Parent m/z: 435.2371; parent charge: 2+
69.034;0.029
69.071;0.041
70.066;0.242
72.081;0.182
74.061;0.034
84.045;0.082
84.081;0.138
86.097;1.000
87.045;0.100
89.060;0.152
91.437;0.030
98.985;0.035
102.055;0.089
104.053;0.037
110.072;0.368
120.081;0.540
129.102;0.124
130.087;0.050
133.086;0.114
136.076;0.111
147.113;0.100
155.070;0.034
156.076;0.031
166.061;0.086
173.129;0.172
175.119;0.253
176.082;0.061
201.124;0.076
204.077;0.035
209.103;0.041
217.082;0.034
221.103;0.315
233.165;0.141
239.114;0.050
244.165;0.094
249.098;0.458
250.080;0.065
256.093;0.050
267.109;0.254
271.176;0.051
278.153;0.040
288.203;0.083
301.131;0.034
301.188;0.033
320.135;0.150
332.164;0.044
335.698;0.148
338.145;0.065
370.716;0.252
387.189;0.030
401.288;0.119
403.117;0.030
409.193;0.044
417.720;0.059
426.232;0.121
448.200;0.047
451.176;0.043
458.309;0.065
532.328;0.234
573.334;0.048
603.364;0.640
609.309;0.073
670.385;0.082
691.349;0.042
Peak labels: 86.10 immonium L/I | 603.36 y5 | 249.10 b2-H2O | 110.07 immonium H | 267.11 b2 | 175.12 y1 | 370.72 y6^2+ | 532.33 y4 | 320.14 b3-H2O | 426.23 prec-H2O^2+ | 401.29 y3 | 102.06 a1 | 288.20 y2 | 84.05 immonium E-H2O | 338.15 b3 | 271.18 y2-NH3 | 239.11 a2 | 451.18 b4-H2O | 209.10 internal HA | 104.05 immonium M
Best hit: EHAMLLR
Posterior probability: 0.99
Formula: C37H64N12O10S; Theoretical neutral mass: 868.4589 Da; Matched intensity: 52%; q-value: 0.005; Observed mass: 868.460 Da

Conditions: Taxon: Mus musculus. Recorded for this sample: strain: B16F10; material: cells; genotype: stable expression of TurboID-MFN2; extract: streptavidin pull-down of biotinylated proteins. Digest: trypsin. These are HCD spectra acquired on Q Exactive.